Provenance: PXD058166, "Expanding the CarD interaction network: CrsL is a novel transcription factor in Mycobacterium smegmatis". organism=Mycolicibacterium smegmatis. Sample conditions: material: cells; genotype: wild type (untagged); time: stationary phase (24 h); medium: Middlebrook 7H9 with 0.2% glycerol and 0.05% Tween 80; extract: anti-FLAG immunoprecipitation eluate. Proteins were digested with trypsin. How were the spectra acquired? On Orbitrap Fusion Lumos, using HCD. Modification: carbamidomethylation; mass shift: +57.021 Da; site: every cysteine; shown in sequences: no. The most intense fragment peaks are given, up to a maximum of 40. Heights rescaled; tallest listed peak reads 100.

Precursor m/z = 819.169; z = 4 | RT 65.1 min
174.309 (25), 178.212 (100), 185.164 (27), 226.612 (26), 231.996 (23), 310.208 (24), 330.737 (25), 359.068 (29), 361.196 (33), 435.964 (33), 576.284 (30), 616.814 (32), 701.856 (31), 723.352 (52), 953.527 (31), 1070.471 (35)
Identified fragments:
a2	185.164
y2	361.196
y4	576.284
y5	723.352
y8	1070.471
Ranked matches:
1. VLAVSGAERVPGVDAPTLTEAGIDMTFTNWR (60%)
Observed mass: 3272.647 Da